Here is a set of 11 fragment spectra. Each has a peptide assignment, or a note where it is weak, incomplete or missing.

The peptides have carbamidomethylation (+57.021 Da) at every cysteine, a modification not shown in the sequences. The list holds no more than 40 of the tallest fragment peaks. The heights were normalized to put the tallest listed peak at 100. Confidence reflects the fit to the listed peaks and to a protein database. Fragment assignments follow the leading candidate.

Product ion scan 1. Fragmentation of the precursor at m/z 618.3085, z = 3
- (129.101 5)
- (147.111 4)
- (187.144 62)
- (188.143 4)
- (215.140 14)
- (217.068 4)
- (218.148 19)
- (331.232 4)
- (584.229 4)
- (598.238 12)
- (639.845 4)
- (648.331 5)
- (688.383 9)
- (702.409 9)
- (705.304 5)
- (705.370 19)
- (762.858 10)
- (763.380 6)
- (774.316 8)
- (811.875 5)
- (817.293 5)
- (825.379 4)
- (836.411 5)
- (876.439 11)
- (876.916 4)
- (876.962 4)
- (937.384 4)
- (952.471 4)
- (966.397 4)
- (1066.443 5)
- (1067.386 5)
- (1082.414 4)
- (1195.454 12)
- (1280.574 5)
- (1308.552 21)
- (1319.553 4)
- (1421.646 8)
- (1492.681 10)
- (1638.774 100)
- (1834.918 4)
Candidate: unidentified

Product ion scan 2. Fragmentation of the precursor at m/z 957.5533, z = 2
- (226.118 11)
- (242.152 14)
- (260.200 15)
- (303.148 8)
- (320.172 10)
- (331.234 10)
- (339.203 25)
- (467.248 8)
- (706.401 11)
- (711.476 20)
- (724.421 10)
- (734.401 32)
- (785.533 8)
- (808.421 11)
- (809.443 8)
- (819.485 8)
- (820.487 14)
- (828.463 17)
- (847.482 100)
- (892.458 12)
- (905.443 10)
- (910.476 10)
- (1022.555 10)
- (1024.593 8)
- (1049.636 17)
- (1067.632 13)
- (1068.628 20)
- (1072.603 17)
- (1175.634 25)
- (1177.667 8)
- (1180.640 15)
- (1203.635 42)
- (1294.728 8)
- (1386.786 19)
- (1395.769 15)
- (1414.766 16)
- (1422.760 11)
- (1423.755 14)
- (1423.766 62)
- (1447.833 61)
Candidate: unassigned

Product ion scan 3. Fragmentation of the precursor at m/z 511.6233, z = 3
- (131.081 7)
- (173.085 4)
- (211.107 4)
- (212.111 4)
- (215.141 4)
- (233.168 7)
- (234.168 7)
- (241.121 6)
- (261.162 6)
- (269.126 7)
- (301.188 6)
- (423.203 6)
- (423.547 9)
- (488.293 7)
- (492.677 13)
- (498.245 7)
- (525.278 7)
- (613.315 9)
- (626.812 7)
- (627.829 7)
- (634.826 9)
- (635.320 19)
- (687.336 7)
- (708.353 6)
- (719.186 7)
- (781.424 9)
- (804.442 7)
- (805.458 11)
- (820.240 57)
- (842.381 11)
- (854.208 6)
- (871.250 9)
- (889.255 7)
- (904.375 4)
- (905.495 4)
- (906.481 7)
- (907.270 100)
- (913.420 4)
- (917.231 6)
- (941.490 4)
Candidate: unassigned

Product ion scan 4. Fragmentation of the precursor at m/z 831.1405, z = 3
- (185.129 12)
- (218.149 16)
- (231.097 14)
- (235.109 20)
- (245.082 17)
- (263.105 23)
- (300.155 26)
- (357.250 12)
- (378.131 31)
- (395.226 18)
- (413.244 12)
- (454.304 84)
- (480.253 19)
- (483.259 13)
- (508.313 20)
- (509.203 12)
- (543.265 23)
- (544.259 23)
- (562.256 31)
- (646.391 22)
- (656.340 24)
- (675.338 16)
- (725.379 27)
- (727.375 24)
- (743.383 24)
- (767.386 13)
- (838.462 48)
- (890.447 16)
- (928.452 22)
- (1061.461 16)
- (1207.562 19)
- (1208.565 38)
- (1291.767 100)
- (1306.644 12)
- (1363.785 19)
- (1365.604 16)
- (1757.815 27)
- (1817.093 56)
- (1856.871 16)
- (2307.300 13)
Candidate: not identified

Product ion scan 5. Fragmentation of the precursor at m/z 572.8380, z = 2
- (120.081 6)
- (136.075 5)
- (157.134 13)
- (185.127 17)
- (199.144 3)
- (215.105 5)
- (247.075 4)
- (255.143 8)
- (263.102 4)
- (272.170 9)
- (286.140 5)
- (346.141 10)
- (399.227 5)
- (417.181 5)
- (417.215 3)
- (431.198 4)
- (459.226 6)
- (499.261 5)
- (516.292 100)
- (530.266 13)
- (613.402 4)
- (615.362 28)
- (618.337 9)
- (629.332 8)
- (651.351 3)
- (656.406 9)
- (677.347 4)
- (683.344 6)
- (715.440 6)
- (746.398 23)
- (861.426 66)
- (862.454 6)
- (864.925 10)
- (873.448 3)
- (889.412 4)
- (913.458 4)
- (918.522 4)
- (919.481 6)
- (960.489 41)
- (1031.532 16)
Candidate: not identified

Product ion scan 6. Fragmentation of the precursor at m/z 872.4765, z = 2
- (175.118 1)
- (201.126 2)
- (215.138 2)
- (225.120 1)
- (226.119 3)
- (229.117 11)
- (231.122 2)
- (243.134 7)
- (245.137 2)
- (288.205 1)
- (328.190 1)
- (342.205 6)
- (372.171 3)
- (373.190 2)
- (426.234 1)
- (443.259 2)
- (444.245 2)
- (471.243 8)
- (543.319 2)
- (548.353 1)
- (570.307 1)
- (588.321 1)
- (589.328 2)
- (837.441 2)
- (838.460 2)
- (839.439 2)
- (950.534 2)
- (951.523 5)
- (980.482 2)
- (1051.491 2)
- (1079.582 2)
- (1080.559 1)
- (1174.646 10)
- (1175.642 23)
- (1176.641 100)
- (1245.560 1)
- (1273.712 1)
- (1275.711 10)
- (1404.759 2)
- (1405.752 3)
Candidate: no peptide assigned

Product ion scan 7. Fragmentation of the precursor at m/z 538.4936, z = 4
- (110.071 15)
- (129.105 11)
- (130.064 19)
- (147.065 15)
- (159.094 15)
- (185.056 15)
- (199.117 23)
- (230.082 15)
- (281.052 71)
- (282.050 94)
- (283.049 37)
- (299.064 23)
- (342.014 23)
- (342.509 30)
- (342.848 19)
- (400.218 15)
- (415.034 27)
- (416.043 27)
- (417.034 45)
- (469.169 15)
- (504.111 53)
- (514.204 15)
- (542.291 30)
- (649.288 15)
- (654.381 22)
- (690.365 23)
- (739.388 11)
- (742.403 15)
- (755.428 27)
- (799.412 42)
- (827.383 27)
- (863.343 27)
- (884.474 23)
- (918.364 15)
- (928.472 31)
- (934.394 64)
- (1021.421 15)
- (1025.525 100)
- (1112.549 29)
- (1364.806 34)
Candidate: unidentified

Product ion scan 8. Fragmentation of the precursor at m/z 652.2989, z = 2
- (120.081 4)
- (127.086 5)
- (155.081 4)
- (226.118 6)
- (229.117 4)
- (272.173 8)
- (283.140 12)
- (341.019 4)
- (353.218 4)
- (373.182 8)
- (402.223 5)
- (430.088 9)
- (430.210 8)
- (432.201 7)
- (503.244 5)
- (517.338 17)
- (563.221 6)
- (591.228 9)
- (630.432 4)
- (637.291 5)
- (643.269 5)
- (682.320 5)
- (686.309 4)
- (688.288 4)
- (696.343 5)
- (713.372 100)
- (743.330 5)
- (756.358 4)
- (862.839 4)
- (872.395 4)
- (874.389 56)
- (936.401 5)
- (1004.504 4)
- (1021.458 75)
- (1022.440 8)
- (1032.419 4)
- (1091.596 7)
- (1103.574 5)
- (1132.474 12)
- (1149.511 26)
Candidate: unidentified

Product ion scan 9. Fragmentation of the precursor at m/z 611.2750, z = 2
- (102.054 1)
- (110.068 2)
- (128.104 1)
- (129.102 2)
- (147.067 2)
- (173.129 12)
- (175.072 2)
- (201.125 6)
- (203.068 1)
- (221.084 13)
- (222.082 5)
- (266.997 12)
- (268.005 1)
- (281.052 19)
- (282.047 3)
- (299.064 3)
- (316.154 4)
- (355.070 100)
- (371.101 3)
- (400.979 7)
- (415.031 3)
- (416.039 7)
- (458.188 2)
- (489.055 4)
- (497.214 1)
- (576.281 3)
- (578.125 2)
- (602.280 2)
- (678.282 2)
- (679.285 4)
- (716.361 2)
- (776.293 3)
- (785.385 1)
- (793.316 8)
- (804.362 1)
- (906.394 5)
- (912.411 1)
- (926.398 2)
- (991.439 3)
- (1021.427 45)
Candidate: no peptide assigned

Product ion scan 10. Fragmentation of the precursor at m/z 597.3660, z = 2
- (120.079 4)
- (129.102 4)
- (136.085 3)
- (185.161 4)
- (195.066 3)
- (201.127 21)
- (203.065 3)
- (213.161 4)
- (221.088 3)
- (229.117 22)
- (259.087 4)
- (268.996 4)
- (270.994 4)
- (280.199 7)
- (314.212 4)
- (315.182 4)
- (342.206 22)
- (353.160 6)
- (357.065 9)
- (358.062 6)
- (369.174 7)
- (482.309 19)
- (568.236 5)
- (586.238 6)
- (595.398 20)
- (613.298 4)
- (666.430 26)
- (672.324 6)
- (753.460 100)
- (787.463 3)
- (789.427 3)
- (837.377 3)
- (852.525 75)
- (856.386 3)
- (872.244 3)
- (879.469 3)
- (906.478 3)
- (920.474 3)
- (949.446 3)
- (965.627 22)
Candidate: no peptide assigned

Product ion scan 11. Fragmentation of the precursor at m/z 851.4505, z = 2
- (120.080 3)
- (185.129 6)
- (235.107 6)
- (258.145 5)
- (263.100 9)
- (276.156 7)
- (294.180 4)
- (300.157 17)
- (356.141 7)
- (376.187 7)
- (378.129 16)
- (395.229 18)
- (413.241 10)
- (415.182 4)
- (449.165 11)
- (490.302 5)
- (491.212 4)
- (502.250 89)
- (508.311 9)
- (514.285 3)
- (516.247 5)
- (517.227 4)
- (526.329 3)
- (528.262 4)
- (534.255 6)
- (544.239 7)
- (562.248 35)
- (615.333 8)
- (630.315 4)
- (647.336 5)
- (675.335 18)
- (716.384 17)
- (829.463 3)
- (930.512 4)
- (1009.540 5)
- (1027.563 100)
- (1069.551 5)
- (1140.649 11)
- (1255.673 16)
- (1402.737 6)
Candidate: not identified

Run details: Sample source (organism): Sus scrofa domesticus. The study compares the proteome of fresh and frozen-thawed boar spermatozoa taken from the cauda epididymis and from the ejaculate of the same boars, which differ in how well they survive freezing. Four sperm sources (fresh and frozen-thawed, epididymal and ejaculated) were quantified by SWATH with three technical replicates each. The sample: material: spermatozoa. Digestion enzyme: trypsin. Recorded on TripleTOF 5600.